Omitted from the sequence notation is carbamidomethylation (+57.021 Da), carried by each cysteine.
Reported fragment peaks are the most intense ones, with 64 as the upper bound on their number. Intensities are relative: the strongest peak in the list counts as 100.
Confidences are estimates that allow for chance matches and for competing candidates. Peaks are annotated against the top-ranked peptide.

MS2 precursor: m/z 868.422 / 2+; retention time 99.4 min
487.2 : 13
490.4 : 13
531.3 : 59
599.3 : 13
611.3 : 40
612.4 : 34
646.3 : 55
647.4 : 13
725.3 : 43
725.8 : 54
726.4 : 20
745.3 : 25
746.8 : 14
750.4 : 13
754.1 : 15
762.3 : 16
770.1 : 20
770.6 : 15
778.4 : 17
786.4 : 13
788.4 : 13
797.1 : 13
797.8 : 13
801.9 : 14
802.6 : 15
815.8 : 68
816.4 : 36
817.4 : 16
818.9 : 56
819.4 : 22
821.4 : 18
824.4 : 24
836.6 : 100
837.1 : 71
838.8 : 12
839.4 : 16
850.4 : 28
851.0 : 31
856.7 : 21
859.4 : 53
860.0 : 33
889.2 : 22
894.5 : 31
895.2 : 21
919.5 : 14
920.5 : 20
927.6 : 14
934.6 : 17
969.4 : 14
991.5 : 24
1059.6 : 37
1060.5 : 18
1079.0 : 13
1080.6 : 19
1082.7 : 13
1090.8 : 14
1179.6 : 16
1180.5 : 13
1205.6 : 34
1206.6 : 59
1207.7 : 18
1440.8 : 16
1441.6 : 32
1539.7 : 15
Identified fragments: 1206.6: y10+, 531.3: y4+, 818.9: y14++, 646.3: y5+, 859.4: precursor-H2O++, 1059.6: y9+, 816.4: y7+, 1205.6: b11+, 745.3: y6+, 991.5: b9+, 920.5: b8+, 1207.7: y10+ M+1, 1060.5: y9+ M+1, 817.4: y7+ M+1, 1440.8: y12+, 770.6: y13++, 1539.7: y13+, 647.4: y5+ M+1
Putative peptide: VPVSM(+15.99)FNEAVDWAVR [0.99]
Mods: oxidation on M5
Formula: C78H118N20O23S
Explained intensity: 34%
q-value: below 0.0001
Source protein: Branched-chain-amino-acid transaminase (AB1Y20_004590, A0AB34IZP2)
Taxon: Prymnesium parvum
Measured neutral mass: 1734.829 Da

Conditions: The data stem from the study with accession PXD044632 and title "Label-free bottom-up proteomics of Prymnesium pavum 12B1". The sample under study is from Prymnesium parvum. Conditions of this sample: strain: 12B1; material: lyophilized cell pellet; extract: tryptic peptides (urea/SDS lysate). Digest: trypsin. Measured on Orbitrap Fusion (CID). Low-resolution MS/MS; allow 0.5 m/z on fragment masses.